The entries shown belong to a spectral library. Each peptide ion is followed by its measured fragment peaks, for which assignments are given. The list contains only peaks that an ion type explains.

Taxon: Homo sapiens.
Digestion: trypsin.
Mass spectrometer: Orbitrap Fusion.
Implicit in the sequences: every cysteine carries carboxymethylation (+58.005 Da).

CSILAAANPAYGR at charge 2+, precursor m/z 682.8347
890.452	100 y9;
819.414	78 y8;
748.378	48 y7;
1003.537	45 y10;
344.129	42 b3-H2O;
563.297	35 y5;
677.341	26 y6;
231.043	23 b2-H2O;
362.139	20 b3;
249.054	19 b2;
136.075	17 Imm-Y;
175.119	14 y1;
227.176	6 internal IL;
546.266	6 b5;
1116.615	5 y11;
201.123	5 internal SI;
173.128	4 internal SI-CO;
221.059	4 a2;
232.142	4 y2;
134.027	4 a1;
185.128	4 internal LA;
157.133	4 internal LA-CO
Certainty: 99%

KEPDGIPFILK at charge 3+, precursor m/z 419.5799
120.081	100 Imm-F;
527.253	82 b5;
129.102	63 y1-H2O;
617.409	44 y5;
358.214	43 internal IPF;
147.113	33 y1;
509.244	30 b5-H2O;
270.109	26 internal PDG;
130.087	25 y1-NH3;
520.352	22 y4;
355.202	20 b3;
260.196	19 y2;
258.147	17 b2;
240.135	16 b2-H2O;
373.282	16 y3
Certainty: 99%

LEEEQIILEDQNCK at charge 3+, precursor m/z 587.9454
907.387	100 y7;
794.306	84 y6;
665.265	82 y5;
629.289	81 b5;
243.136	65 b2;
308.131	51 y2;
241.084	49 internal EE-H2O;
742.368	47 b6;
533.211	47 y4-NH3;
215.140	47 a2;
369.143	46 internal EEQ-H2O;
258.110	39 internal EQ;
387.157	35 internal EEQ;
240.100	35 internal EQ-H2O;
422.174	33 y3;
129.102	32 y1-H2O;
372.179	32 b3;
550.232	31 y4;
501.222	30 b4;
405.150	30 y3-NH3;
259.094	27 internal EE;
388.141	23 internal EEE;
500.236	21 internal EEQI;
532.224	20 y4-H2O;
244.096	17 internal DQ
Certainty: 99%